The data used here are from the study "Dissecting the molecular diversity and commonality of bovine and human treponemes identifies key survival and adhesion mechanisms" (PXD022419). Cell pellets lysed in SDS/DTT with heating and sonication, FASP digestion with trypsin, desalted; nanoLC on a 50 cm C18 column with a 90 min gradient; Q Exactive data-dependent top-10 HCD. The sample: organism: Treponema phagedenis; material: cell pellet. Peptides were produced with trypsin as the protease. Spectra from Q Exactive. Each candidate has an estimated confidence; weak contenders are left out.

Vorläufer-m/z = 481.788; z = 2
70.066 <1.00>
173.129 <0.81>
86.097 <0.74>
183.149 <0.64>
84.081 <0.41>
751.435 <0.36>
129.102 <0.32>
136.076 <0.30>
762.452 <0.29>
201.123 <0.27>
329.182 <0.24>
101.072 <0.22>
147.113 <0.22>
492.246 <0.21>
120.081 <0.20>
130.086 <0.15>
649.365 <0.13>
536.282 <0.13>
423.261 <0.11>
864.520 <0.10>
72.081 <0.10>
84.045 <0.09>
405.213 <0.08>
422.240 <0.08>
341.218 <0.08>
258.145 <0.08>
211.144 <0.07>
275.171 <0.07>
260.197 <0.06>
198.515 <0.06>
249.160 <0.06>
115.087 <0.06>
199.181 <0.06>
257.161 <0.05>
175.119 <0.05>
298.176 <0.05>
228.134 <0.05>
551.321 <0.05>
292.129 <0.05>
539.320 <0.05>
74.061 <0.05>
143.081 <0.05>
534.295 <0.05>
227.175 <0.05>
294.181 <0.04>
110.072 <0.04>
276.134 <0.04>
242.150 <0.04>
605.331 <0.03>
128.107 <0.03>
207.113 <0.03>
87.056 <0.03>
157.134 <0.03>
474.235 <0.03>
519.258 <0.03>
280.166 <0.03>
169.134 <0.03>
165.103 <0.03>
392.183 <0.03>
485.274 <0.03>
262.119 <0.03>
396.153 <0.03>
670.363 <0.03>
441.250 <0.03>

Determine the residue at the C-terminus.
Lysine (K)

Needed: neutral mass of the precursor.
The value is 961.561 Da, the product of (m/z − 1.00728) and 2.

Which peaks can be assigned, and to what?
m/z 147.113: y1 +K
m/z 275.171: y2 +Q
m/z 422.240: y3 +F
m/z 536.282: y4 +N
m/z 649.365: y5 +L
m/z 762.452: y6 +L
m/z 201.123: b2 +TV
m/z 129.102: y1-H2O
m/z 130.086: y1-NH3
m/z 257.161: y2-H2O
m/z 258.145: y2-NH3
m/z 405.213: y3-NH3
m/z 519.258: y4-NH3
m/z 74.061: a1
m/z 173.129: a2
m/z 341.218: int LLN
m/z 72.081: immonium V
m/z 84.045: immonium Q-NH3
m/z 84.081: immonium K-NH3
m/z 86.097: immonium L/I
m/z 87.056: immonium N
m/z 101.072: immonium Q
m/z 120.081: immonium F

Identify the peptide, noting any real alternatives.
TVLLNFQK
Confidence: secure

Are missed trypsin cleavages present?
There are none.

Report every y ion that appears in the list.
y1, y2, y3, y4, y5 and y6.